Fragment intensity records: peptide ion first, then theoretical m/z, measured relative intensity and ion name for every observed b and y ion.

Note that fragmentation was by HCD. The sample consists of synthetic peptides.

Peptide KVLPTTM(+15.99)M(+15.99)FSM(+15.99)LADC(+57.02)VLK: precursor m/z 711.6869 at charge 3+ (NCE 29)
147.1128	56	y1+
228.1707	12	b2+
260.1969	32	y2+
341.2547	100	b3+
467.7404	23	b8++
519.2960	27	y4+
541.2747	9	b9++
584.7906	9	b10++
634.3229	42	y5+
640.4028	12	b6+
705.3600	88	y6+
818.4440	62	y7+
887.8978	12	b15++
896.9030	35	y15++
934.4736	17	b8+
965.4794	43	y8+
1052.5115	45	y9+
1081.5420	10	b9+
1199.5798	16	y10+

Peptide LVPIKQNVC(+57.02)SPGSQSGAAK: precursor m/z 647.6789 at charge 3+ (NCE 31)
147.1128	6	y1+
213.1598	33	b2+
218.1499	6	y2+
281.1532	1	y6++
289.1870	2	y3+
310.2125	1	b3+
324.6692	1	y7++
346.2085	6	y4+
401.7063	71	y9++
433.2405	12	y5+
445.2223	10	y10++
525.2377	2	y11++
561.2991	5	y6+
574.7719	1	y12++
648.3311	11	y7+
679.4501	1	b6+
695.8226	1	y14++
705.3526	23	y8+
759.8701	40	y15++
793.4930	1	b7+
802.4053	91	y9+
816.4121	10	y16++
864.9385	100	y17++
889.4374	34	y10+
892.5615	1	b8+
914.4727	1	y18++
1049.4680	25	y11+
1139.6241	1	b10+
1148.5365	5	y12+
1262.5793	9	y13+
1390.6379	6	y14+
1518.7329	1	y15+

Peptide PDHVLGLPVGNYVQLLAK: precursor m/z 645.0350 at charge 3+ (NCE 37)
147.1128	16	y1+
218.1499	19	y2+
310.1635	3	b6++
331.2340	19	y3+
350.1459	32	b3+
366.7056	5	b7++
415.2320	9	b8++
444.3181	21	y4+
449.2143	22	b4+
562.2984	15	b5+
572.3766	25	y5+
601.3506	8	y11++
619.3198	69	b6+
631.8300	3	b12++
671.4450	32	y6+
732.4039	100	b7+
829.4567	4	b8+
834.5084	15	y7+
928.5251	2	b9+
948.5513	9	y8+
1005.5728	38	y9+
1099.5895	5	b11+
1104.6411	11	y10+
1201.6940	4	y11+

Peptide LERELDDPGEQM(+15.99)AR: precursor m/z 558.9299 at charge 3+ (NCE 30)
175.1190	10	y1+
243.1339	6	b2+
246.1561	8	y2+
261.1287	4	y4++
378.6980	8	b6++
393.1915	10	y3+
399.2350	3	b3+
402.6871	100	y7++
436.2114	21	b7++
460.2005	10	y8++
484.7378	5	b8++
513.2485	12	b9++
521.2501	44	y4+
528.2776	6	b4+
577.7698	6	b10++
641.3617	5	b5+
641.7991	2	b11++
650.2927	18	y5+
707.3141	42	y6+
716.8279	6	y12++
756.3887	22	b6+
781.3492	5	y13++
804.3669	18	y7+
871.4156	82	b7+
1025.4899	9	b9+
1154.5323	2	b10+

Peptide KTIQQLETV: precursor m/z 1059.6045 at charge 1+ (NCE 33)
219.1339	13	y2+
230.1499	25	b2+
343.2340	27	b3+
471.2926	26	b4+
599.3511	80	b5+
712.4352	100	b6+
841.4778	94	b7+
942.5255	65	b8+

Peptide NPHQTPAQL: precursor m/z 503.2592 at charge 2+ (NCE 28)
132.1019	33	y1+
212.1030	6	b2+
260.1605	35	y2+
289.6377	10	b5++
331.1976	3	y3+
338.1641	27	b6++
349.1619	15	b3+
373.6826	58	b7++
428.2504	33	y4+
437.7119	43	b8++
477.2205	14	b4+
529.2980	3	y5+
578.2681	100	b5+
675.3209	4	b6+
746.3580	87	b7+
794.4155	3	y7+
874.4166	38	b8+